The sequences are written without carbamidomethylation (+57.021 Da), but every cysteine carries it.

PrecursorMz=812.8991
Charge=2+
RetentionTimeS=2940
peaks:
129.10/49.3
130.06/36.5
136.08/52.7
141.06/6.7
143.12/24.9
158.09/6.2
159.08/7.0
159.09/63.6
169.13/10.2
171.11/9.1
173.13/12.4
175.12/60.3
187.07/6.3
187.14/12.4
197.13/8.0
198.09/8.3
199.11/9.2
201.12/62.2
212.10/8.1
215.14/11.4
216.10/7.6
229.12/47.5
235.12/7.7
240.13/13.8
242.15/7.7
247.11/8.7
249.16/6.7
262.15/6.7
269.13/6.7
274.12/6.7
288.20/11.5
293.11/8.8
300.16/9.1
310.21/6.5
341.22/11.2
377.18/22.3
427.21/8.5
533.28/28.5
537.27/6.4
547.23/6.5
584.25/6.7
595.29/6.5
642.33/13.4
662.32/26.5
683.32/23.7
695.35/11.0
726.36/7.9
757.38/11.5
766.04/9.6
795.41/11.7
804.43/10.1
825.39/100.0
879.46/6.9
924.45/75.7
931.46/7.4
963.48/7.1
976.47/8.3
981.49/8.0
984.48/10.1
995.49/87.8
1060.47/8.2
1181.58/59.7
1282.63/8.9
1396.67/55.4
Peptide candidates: {"VEGGTWAVYERPNF": "90%"}
Modifications: none
Molecular formula: C75H105N19O22
Precursor mass error: +9.5 ppm
Taxon: Homo sapiens
Neutral mass: 1623.784 Da
Specificity: one end was not made by the enzyme
Labelled peaks: 377.18 (y3) | 533.28 (y4) | 662.32 (y5) | 825.39 (y6) | 924.45 (y7) | 995.49 (y8) | 1181.58 (y9) | 1282.63 (y10) | 1396.67 (y12) | 229.12 (b2) | 683.32 (b7-H2O) | 201.12 (a2) | 141.06 (int(GT-H2O)) | 143.12 (int(AV-CO)) | 159.08 (int(GT)) | 171.11 (int(AV)) | 187.07 (int(EG)) | 198.09 (int(GGT-H2O)) | 212.10 (int(PN)) | 216.10 (int(GGT)) | 293.11 (int(YE)) | 136.08 (Imm-Y) | 159.09 (Imm-W)

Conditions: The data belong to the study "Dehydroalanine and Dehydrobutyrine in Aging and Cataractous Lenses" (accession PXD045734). Species: Homo sapiens. Sample details: material: lens fiber cells; extract: urea-insoluble fraction; lens region: inner nucleus. The digesting enzyme was trypsin. Tandem mass spectra were obtained on Q Exactive by means of HCD fragmentation.